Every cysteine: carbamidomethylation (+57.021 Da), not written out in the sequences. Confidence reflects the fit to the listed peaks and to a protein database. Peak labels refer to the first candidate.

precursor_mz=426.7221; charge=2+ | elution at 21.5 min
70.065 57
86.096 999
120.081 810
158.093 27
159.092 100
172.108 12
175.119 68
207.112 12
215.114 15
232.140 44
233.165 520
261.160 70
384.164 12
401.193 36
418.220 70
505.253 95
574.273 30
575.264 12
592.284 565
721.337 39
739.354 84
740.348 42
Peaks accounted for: 86.096 [imm. L/I]; 120.081 [imm. F]; 158.093 [y1-NH3]; 159.092 [imm. W]; 175.119 [y1]; 215.114 [y2-NH3]; 232.140 [y2]; 233.165 [a2]; 261.160 [b2]; 401.193 [y3-NH3]; 418.220 [y3]; 505.253 [y4]; 574.273 [y5-H2O]; 592.284 [y5]; 721.337 [y6-H2O]; 739.354 [y6]
Candidate: LFSSWGR
Estimated confidence: 0.99
Calculated monoisotopic mass: 851.4290 Da | Mass error: +0.8 ppm | Cleavages seen: 6 of 6 | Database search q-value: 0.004 | Order not fixed by the main ion series: none

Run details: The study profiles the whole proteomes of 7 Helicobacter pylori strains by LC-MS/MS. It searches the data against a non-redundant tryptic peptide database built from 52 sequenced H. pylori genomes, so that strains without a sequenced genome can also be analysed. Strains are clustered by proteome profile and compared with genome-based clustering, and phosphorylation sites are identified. Proteins were cut into peptides with trypsin.